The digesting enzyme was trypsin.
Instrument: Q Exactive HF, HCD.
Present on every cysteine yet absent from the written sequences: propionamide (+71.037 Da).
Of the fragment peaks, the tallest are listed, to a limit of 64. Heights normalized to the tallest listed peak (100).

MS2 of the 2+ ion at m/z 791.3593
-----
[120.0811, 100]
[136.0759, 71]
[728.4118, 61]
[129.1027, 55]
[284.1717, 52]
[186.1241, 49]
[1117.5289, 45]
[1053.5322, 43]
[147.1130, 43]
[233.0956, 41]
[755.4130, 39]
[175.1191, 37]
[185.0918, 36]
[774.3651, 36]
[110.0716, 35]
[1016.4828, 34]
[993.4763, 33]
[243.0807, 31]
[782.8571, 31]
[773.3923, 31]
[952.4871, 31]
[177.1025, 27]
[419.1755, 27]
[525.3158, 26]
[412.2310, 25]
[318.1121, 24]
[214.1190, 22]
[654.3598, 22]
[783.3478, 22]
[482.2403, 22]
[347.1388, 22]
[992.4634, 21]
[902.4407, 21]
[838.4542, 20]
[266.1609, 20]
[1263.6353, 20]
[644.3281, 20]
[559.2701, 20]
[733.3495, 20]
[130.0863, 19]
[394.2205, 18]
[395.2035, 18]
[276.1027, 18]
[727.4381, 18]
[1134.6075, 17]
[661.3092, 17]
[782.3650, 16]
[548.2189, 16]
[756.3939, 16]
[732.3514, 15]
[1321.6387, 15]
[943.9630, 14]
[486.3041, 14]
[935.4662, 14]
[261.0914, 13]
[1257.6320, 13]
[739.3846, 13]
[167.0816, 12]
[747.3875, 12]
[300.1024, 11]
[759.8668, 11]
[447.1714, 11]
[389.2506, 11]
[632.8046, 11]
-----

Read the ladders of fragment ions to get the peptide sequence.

Converting the precursor at m/z 791.3593 (2+) to neutral mass gives 1580.704 Da.

y series | from C-terminus | start H2O + H+ (19.018):
y1 147.1130: +128.0952 = K
y2 284.1717: +137.0587 = H
y3 412.2310: +128.0593 = Q
y4 525.3158: +113.0848 = L/I
y5 654.3598: +129.0440 = E
y6 755.4130: +101.0532 = T
y7 902.4407: +147.0277 = M(+15.99)
y8 1016.4828: +114.0421 = N
y9 1117.5289: +101.0461 = T
y11 1321.6387: +204.1098 = perhaps F + G (order unknown)
Between the last y ion and the whole peptide (MH+): 260.07 = perhaps E + M (order unknown)

b series from the N-terminal end, starting value H+ (1.007):
b2 261.0914: +260.0841 = perhaps E + M (order unknown)
b3 318.1121: +57.0207 = G

Given the precursor mass, the b ion at 318.1121 and the y ion at 1117.5289 break bonds that are 147.08 apart: F

These singly charged ions give only part of the sequence: [gap 260.0841]GFTNM[Oxidation]TELQHK. Mass does not tell L from I, so L stands for either.

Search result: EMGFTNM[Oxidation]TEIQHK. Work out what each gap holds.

260.0841: EM, 260.083 by calculation
The whole peptide comes to 1580.696 Da, against 1580.704 measured.

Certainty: 0.99
Explained peaks:
- H immonium, 110.07
- F immonium, 120.08
- y(1)-H2O, 129.10
- y(1)-NH3, 130.09
- y(1), 147.11
- a(2), 233.10
- b(2)-H2O, 243.08
- b(2), 261.09
- y(2)-H2O, 266.16
- y(2), 284.17
- b(3)-H2O, 300.10
- b(3), 318.11
- y(3)-H2O, 394.22
- y(3)-NH3, 395.20
- y(3), 412.23
- b(4)-H2O, 447.17
- y(4), 525.32
- b(5)-H2O, 548.22
- y(9)^2, 559.27
- y(10)^2, 632.80
- y(5), 654.36
- y(11)^2, 661.31
- y(6), 755.41
- y(7), 902.44
- y(8)-CH4SO, 952.49
- y(8), 1016.48
- y(9)-CH4SO, 1053.53
- y(9), 1117.53
- y(11)-CH4SO, 1257.63
- y(11), 1321.64